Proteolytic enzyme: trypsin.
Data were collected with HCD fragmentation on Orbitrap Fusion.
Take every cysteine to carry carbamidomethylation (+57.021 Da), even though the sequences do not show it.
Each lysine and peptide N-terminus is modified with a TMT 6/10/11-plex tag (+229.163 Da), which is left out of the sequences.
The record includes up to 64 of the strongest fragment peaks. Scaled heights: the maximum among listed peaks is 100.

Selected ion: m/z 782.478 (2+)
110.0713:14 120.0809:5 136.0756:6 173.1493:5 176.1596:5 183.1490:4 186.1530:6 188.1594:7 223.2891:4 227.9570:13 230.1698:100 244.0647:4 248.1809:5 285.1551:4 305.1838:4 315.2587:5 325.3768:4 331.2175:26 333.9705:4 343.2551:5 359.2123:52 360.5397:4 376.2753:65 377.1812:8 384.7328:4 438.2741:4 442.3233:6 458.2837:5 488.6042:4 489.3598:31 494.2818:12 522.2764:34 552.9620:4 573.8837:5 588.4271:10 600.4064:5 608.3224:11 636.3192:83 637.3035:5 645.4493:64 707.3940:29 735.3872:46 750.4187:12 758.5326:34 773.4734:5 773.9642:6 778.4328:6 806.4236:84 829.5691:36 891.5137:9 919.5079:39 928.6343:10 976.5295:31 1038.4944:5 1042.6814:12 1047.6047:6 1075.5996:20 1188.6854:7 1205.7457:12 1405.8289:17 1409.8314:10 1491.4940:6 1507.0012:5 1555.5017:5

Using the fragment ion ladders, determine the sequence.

Precursor m/z = 782.478, charge = 2+, neutral mass = 1562.941 Da.

Reading the y ions from the C-terminus, with water plus a proton (19.018) as the start:
y1 376.2753: +357.2575 = K(+229.16)
y2 489.3598: +113.0845 = L/I
y3 588.4271: +99.0673 = V
y4 645.4493: +57.0222 = G
y5 758.5326: +113.0833 = L/I
y6 829.5691: +71.0365 = A
y7 928.6343: +99.0652 = V
y8 1042.6814: +114.0471 = N
y9 1205.7457: +163.0643 = Y
Last y -> MH+ (whole peptide): 358.20 = E with the terminal +229.16

b series (read from the N-terminus; start 1.007, a proton):
b1 359.2123: +358.2050 = E with the terminal +229.16
b2 522.2764: +163.0641 = Y
b3 636.3192: +114.0428 = N
b4 735.3872: +99.0680 = V
b5 806.4236: +71.0364 = A
b6 919.5079: +113.0843 = L/I
b7 976.5295: +57.0216 = G
b8 1075.5996: +99.0701 = V
b9 1188.6854: +113.0858 = L/I
How far from the last b ion to MH+ minus water? 357.25 = K(+229.16)

EYNVAIGVLK is the matched peptide, and its calculated mass is 1562.944 Da. The masses do not tell L from I, so that choice is not read from the ladders.

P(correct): 99%
Marked peaks: immonium Y = 136.0756; cleaved tag = 230.1698; internal-NVA = 285.1551; a1+ = 331.2175; b1+ = 359.2123; y1+ = 376.2753; internal-YNV = 377.1812; y2+ = 489.3598; a2+ = 494.2818; b2+ = 522.2764; y3+ = 588.4271; a3+ = 608.3224; b3+ = 636.3192; y4+ = 645.4493; a4+ = 707.3940; b4+ = 735.3872; y5+ = 758.5326; prec-H2O++ = 773.4734; prec-NH3++ = 773.9642; a5+ = 778.4328; b5+ = 806.4236; y6+ = 829.5691; a6+ = 891.5137; b6+ = 919.5079; y7+ = 928.6343; b7+ = 976.5295; y8+ = 1042.6814; a8+ = 1047.6047; b8+ = 1075.5996; b9+ = 1188.6854; y9+ = 1205.7457